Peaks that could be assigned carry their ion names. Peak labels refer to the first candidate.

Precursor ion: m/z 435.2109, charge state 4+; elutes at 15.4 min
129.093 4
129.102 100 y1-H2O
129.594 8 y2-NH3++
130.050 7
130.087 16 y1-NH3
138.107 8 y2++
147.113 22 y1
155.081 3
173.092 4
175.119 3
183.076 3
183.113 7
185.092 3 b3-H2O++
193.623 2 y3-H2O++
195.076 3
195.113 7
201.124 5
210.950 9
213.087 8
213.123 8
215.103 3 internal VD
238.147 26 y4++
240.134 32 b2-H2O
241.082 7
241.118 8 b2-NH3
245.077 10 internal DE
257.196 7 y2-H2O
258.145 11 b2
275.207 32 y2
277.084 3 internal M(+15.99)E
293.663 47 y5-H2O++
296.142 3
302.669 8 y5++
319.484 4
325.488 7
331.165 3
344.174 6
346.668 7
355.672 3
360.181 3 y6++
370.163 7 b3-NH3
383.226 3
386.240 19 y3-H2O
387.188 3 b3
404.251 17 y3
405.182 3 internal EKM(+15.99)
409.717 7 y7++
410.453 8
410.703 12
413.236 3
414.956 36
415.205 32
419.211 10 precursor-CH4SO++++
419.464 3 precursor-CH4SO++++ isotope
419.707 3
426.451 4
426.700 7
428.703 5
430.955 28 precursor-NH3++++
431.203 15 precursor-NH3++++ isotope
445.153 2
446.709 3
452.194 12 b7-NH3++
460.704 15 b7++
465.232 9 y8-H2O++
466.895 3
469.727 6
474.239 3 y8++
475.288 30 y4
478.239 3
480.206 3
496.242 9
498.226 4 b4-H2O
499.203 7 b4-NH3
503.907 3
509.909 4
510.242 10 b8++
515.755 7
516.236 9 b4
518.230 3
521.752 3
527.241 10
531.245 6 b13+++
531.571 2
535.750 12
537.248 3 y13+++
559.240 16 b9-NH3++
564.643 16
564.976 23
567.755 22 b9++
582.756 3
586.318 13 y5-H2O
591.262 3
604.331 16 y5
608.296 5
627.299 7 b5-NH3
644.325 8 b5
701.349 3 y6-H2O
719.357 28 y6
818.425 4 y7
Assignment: KEEEKM(+15.99)EVDEAEKK - 0.99
Mods: oxidation on M6; Elemental formula: C71H120N18O30S; Share of listed intensity explained: 67%; Backbone bonds with an ion: 13 of 13; From protein: 26S proteasome non-ATPase regulatory subunit 1 (PSMD1, Q99460); Residues: 849-862; Species: Homo sapiens; Precursor neutral mass: 1736.814 Da; Order not shown by the fragments: none

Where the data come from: Species: Homo sapiens. Recorded for this sample: material: cultured cells; medium: RPMI 1640 with 10% fetal calf serum. Digested with trypsin. Precursors were fragmented using HCD.